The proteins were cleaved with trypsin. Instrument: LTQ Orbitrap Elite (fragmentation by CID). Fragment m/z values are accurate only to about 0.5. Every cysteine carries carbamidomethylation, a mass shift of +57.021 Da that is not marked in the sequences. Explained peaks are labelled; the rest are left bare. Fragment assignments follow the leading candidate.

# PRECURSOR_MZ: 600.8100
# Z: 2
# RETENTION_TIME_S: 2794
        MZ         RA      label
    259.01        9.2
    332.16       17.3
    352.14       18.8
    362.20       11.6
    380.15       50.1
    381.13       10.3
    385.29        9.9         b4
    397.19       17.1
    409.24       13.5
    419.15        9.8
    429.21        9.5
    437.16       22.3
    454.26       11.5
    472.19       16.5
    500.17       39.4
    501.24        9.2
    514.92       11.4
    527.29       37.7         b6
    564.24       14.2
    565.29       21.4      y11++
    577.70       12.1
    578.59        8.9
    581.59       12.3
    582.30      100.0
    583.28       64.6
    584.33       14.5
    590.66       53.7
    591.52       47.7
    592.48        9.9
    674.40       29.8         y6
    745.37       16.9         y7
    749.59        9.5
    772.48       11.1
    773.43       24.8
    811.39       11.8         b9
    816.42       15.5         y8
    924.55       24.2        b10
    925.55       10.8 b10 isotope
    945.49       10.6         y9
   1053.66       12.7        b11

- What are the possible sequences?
  1. AAIEAAGGK[Acetyl]IEE | high

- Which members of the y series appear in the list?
  y6, y7, y8, y9 and y11.

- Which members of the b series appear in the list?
  b4, b6, b9, b10 and b11.

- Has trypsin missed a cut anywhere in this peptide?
  None.

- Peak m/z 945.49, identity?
  mz=945.49; ion=y9; description=the last 9 residues (EAAGGKIEE), charge 1+